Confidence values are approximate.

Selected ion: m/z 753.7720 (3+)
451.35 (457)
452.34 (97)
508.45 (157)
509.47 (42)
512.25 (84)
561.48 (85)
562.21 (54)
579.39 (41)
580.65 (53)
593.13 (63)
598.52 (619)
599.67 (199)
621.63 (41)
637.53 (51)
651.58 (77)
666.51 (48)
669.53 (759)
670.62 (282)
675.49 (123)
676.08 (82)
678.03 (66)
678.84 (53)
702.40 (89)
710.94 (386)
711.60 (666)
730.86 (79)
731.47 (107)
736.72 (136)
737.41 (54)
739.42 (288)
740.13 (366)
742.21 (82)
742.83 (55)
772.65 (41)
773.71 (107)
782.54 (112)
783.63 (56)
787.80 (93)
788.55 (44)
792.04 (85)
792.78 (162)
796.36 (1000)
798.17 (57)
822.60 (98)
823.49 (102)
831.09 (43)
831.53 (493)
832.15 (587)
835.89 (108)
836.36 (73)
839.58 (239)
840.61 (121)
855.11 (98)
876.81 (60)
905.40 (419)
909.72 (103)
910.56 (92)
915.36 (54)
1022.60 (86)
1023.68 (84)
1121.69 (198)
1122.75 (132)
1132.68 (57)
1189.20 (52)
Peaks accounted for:
796.36,b13(2+)
669.53,y3
598.52,y2
831.53,b14(2+)
451.35,y1
905.40,b15(2+)
710.94,b11(2+)
739.42,b12(2+)
670.62,y3 M+1
839.58,y5
599.67,y2 M+1
1121.69,b8
1122.75,b8 M+1
675.49,b10(2+)
840.61,y5 M+1
782.54,y4
822.60,b14-H2O(2+) or y5-NH3
452.34,y1 M+1
910.56,y6
1022.60,b7
561.48,b8(2+)
676.08,y10(2+)
783.63,y4 M+1
666.51,b10-H2O(2+)
Likeliest peptide: [+304.2071]-YGGLDVLVNNAGIAFK[+304.2071] (confident)
Modified residues: a TMTpro tag on the N-terminus and a TMTpro tag on K16
Monoisotopic mass: 2258.2920 Da
Precursor mass error: +1.0 ppm
Share of listed intensity explained: 59%
Bond coverage: 9 of 15
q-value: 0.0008
Source protein: Carbonyl reductase [NADPH] 1 (Cbr1, P48758)
Taxon: Mus musculus

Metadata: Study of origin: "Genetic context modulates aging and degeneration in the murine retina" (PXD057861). The biological material was derived from Mus musculus. The sample: material: retina; mixed conditions: nine mouse strains at 4, 12 and 18 months, both sexes, plus pooled carrier channel. The enzyme used for digestion was trypsin. Fragmentation: CID; instrument: Orbitrap Eclipse. Low-resolution MS/MS; allow 0.5 m/z on fragment masses.